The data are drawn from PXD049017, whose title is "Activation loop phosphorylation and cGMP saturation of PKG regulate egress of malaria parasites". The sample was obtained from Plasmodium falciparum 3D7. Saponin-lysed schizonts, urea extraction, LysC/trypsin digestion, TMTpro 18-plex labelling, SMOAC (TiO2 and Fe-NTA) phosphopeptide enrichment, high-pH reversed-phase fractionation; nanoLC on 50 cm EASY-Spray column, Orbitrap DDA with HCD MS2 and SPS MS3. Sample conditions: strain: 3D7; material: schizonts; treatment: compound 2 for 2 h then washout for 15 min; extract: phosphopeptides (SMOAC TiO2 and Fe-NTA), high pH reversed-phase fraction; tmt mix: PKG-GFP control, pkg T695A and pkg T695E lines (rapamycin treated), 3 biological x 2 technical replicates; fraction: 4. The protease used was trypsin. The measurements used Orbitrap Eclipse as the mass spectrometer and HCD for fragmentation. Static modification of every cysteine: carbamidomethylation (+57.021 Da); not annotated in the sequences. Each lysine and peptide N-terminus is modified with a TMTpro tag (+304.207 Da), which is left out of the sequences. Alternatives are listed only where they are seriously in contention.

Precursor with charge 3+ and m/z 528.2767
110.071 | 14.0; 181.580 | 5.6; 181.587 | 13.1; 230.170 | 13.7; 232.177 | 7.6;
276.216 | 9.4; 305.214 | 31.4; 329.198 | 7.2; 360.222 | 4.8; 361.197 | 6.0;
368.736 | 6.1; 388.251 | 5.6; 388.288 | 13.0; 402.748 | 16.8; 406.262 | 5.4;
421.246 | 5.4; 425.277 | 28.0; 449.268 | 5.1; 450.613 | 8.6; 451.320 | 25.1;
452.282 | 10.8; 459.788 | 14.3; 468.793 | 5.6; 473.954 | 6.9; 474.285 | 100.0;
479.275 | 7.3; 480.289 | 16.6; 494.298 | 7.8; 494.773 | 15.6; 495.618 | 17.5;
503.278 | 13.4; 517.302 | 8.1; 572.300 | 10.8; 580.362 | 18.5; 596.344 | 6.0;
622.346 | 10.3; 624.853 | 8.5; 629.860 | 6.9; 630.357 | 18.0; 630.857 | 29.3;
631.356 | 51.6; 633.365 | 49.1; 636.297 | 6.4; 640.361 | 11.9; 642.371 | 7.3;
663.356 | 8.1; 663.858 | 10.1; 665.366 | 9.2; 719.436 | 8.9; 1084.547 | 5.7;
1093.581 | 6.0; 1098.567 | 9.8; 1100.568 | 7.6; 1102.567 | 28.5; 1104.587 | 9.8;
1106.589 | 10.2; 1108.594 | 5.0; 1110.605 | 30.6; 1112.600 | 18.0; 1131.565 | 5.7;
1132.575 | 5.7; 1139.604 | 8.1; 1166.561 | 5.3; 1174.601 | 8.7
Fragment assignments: y1 +K 451.320, y2 +E 580.362, y3²⁺ +R 368.736, y4²⁺ +I 425.277, y6 +DS[+79.9663] 1131.565, y3-NH3 719.436, y3-NH3²⁺ 360.222, y5-H3PO4²⁺ 459.788, y6-H3PO4²⁺ 517.302, b2-CH4SO 503.278, b3-H3PO4 636.297, prec-H3PO4³⁺ 495.618, whole tag 305.214, y6 M+1 1132.575
Best hit: M[+15.9949]DS[+79.9663]IREK
Estimated confidence: 99%
Also possible: none
Mods: oxidation on M1 and phosphorylation on S3; Chemical formula: C51[13C]14H114N13[15N]4O23PS; Calculated mass: 1581.8083 Da; Bond coverage: 5 of 6; Source protein: Nuclear segregation protein (PF3D7_0617200, C6KT13); Location: 176-182; Species: Plasmodium falciparum; Observed mass: 1581.808 Da; Order taken from the database: D2-S3